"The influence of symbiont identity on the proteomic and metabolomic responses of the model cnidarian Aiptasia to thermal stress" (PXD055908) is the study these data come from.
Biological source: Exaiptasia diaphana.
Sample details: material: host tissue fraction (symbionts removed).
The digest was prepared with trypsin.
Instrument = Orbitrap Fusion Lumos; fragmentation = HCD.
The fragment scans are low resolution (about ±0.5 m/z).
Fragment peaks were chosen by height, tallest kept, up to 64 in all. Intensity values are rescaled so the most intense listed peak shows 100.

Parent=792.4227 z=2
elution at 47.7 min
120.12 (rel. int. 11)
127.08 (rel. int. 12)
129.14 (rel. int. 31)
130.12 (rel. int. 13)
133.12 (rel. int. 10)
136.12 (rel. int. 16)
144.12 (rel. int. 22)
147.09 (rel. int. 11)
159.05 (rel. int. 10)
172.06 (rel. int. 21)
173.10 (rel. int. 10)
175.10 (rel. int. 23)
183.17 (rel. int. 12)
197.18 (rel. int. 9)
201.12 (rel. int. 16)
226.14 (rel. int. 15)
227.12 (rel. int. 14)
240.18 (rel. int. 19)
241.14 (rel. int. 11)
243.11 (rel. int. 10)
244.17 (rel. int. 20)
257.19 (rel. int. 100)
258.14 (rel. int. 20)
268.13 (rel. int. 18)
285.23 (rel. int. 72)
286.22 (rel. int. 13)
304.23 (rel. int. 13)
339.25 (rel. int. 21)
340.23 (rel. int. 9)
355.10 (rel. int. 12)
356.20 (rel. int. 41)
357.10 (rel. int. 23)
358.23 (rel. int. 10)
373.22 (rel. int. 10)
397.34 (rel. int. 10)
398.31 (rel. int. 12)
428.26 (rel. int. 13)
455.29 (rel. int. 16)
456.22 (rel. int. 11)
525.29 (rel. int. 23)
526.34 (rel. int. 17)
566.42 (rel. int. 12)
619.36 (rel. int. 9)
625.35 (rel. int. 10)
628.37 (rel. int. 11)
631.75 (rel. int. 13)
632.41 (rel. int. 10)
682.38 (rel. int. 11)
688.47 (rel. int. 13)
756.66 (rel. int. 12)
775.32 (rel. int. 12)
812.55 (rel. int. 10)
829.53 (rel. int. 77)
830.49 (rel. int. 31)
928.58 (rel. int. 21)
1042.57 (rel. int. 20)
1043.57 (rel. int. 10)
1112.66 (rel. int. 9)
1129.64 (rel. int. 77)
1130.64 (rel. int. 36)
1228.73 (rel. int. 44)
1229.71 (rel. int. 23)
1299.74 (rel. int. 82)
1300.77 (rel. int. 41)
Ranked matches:
1. (+57.02)-NIAVSNVPLSVEER (80%)
Neutral mass: 1582.831 Da
What each peak is: 175.10 = y1+, 304.23 = y2+, 619.36 = y5+, 829.53 = y7+, 928.58 = y8+, 1042.57 = y9+, 1129.64 = y10+, 1228.73 = y11+, 1299.74 = y12+, 172.06 = b1+, 285.23 = b2+, 356.20 = b3+, 455.29 = b4+, 268.13 = b2-NH3+, 339.25 = b3-NH3+, 525.29 = b5-NH3+, 144.12 = a1+, 257.19 = a2+, 628.37 = a6+, 830.49 = y7+ M+1, 1043.57 = y9+ M+1, 1130.64 = y10+ M+1, 1229.71 = y11+ M+1, 1300.77 = y12+ M+1